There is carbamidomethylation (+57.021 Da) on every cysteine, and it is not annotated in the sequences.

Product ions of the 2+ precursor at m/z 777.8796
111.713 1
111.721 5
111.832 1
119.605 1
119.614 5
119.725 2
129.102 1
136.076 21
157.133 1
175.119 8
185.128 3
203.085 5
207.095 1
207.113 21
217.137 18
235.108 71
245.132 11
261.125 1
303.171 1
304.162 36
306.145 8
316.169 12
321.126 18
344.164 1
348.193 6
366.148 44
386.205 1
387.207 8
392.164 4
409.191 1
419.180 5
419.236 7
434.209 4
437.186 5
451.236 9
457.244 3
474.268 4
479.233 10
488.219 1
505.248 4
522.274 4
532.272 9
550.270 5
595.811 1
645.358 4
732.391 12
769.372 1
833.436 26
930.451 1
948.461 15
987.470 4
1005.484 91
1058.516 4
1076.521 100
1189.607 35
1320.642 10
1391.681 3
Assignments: {"175.119": "y1", "304.162": "y2", "532.272": "y4", "645.358": "y5", "732.391": "y6", "833.436": "y7", "948.461": "y8", "1005.484": "y9", "1076.521": "y10", "1189.607": "y11", "1320.642": "y12", "1391.681": "y13", "235.108": "b2", "366.148": "b3", "479.233": "b4", "550.270": "b5", "930.451": "y8-H2O", "987.470": "y9-H2O", "1058.516": "y10-H2O", "207.113": "a2", "451.236": "a4", "522.274": "a5", "157.133": "int(LA-CO)", "185.128": "int(LA)", "203.085": "int(AM)", "217.137": "int(ML-CO)", "245.132": "int(ML)", "316.169": "int(AML)", "387.207": "int(AMLA)", "136.076": "imm. Y"}
Rank 1: YAMLAGDTSILDER (confidence 99%)
PTMs: none; Chemical formula: C66H107N17O24S; Calculated monoisotopic mass: 1553.7396 Da; Precursor mass error: +3.3 ppm; Matched intensity: 86%; Bonds covered: 12 of 13; Specificity: one end was not made by the enzyme; Stretches of unproven order: L11-D12

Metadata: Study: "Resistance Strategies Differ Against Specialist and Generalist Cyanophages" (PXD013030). The sample: organism: Synechococcus; treatment: cyanophage infection. Cleavage enzyme: trypsin. Fragment spectra were generated by HCD and measured on Q Exactive.